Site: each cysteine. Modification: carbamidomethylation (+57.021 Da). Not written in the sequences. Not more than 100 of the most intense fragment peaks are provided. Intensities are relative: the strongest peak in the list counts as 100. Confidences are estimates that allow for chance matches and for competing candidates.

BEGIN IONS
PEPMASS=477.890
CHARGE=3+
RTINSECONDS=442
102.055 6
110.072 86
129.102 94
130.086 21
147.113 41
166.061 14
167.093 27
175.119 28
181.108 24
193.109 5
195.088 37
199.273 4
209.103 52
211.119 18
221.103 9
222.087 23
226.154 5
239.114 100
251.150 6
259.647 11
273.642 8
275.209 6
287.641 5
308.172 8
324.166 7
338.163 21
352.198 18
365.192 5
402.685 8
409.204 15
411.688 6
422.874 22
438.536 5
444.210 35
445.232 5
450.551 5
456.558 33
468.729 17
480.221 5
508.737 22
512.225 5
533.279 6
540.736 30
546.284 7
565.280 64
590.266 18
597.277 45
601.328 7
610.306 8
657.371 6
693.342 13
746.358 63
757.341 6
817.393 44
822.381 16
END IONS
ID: THLGHEM[+15.9949]M[+15.9949]GMKK (0.60); alternatively THLGHEM[+15.9949]MGM[+15.9949]KK (0.35)
Localization is not certain.
Protein match: Uncharacterized protein (A0A7M7TCF4); Location: 197-208; Organism: Nasonia vitripennis
Labelled peaks, taking the likeliest candidate: 147.113: y1; 275.209: y2; 610.306: y5; 757.341: y6; 512.225: y8^2; 540.736: y9^2; 597.277: y10^2; 444.210: y11^3; 239.114: b2; 352.198: b3; 546.284: b5; 273.642: b5^2; 338.163: b6^2; 129.102: y1-H2O; 130.086: y1-NH3; 693.342: y6-CH4SO; 822.381: y7-CH4SO; 508.737: y9-CH4SO^2; 565.280: y10-CH4SO^2; 221.103: b2-H2O; 211.119: a2; 456.558: precursor-CH4SO^3; 308.172: int(HLG); 445.232: int(HLGH); 102.055: imm E; 110.072: imm H
Another precursor seems to contribute: HAGVHYDR (2+), giving 175.119: y1; 209.103: b2; 365.192: b4; 590.266: y4; 746.358: y6; 817.393: y7

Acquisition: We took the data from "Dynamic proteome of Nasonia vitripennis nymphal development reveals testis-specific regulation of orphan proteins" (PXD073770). The biological material was derived from Nasonia vitripennis. The digesting enzyme was trypsin. The instrument in this experiment was Q Exactive HF.